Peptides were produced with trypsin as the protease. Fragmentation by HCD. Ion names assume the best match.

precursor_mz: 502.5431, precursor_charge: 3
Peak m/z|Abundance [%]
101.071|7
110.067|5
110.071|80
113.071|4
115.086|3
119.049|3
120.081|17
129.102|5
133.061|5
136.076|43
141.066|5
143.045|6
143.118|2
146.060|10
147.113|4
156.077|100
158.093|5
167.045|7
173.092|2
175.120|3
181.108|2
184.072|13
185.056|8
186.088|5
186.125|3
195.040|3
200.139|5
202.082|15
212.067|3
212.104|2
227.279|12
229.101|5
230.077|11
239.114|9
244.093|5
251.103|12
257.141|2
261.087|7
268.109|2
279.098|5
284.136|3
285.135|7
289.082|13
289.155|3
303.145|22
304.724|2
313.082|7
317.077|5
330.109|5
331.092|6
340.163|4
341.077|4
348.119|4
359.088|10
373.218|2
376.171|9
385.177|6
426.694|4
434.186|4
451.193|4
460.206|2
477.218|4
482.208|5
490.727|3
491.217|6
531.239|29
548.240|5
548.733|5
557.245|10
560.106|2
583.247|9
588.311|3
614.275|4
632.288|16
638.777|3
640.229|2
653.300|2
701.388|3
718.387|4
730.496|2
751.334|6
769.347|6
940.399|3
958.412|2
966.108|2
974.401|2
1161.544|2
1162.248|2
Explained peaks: {"y1": 156.077, "y2": 303.145, "y3": 434.186, "y4": 531.239, "y5": 632.288, "y6": 769.347, "y6++": 385.177, "y9++": 557.245, "y10++": 638.777, "b2": 230.077, "y2-H2O": 285.135, "y5-H2O": 614.275, "y6-H2O": 751.334, "y6-H2O++": 376.171, "y7-H2O++": 426.694, "y8-H2O++": 490.727, "y8-NH3++": 491.217, "y9-H2O++": 548.240, "y9-NH3++": 548.733, "b2-H2O": 212.067, "a2": 202.082, "internal PM": 229.101, "internal TH": 239.114, "internal DQ": 244.093, "internal DY-CO": 251.103, "internal DY": 279.098, "internal THT": 340.163, "internal TPMF": 477.218, "imm Q": 101.071, "imm H": 110.071, "imm F": 120.081, "imm Y": 136.076}
Suggested sequence: NDYDQTHTPMFH (near certain)
Calculated monoisotopic mass: 1504.6041 Da; Error: +2.2 ppm; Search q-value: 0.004; Termini: one end was not made by the enzyme